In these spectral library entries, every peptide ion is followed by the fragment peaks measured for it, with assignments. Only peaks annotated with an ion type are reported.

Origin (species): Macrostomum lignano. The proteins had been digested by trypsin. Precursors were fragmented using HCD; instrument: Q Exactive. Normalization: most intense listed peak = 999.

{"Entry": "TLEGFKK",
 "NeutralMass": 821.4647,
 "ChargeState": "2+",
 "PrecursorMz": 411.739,
 "peak_list": [[102.055,37,"imm. E"],[120.081,91,"imm. F"],[129.102,572,"y1-H2O"],[130.086,65,"y1-NH3"],[147.113,89,"y1"],[159.077,11,"EG-CO internal"],[187.072,31,"EG internal"],[187.144,999,"a2"],[197.129,18,"b2-H2O"],[215.139,152,"b2"],[243.134,21,"LE internal"],[257.197,28,"y2-H2O"],[275.208,85,"y2"],[276.171,72,"FK internal"],[295.669,20,"y5-H2O^2"],[333.193,14,"GFK internal"],[334.140,19,"EGF internal"],[361.216,21,"y6^2"],[422.276,26,"y3"],[462.235,30,"EGFK internal"],[479.298,123,"y4"],[590.330,113,"y5-H2O"],[608.341,294,"y5"],[721.425,47,"y6"]]}
Probability: 0.99

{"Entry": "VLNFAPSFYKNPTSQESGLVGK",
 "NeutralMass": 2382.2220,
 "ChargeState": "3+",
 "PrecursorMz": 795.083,
 "peak_list": [[101.071,122,"imm. Q"],[102.055,56,"imm. E"],[120.081,587,"imm. F"],[129.102,750,"y1-H2O"],[130.086,121,"y1-NH3"],[136.076,286,"imm. Y"],[147.113,151,"y1"],[185.165,999,"a2"],[186.123,101,"y2-H2O"],[187.108,74,"y2-NH3"],[204.135,557,"y2"],[213.160,581,"b2"],[256.129,128,"APS internal"],[258.145,75,"SGL internal"],[303.203,296,"y3"],[314.150,201,"PSF-H2O internal"],[327.203,472,"b3"],[332.160,281,"PSF internal"],[333.156,505,"NFA internal"],[357.213,80,"SGLV internal"],[375.203,258,"LNF internal"],[403.197,67,"FAPS internal"],[416.287,62,"y4"],[446.239,122,"LNFA internal"],[446.276,104,"a4"],[473.306,99,"y5"],[474.270,82,"b4"],[495.223,131,"PSFY internal"],[528.280,70,"b5-NH3"],[543.240,82,"PTSQE internal"],[560.341,179,"y6"],[623.316,139,"PSFYK internal"],[689.383,112,"y7"],[737.363,128,"PSFYKN internal"],[754.392,59,"y14^2"],[904.477,159,"y9"],[911.453,94,"y17-NH3^2"],[919.968,347,"y17^2"],[955.484,126,"y18^2"],[955.989,179,"y18^2+i"],[1005.512,66,"y10"],[1086.039,63,"y20^2"],[1102.576,508,"y11"],[1216.618,192,"y12"]]}
Probability: 0.99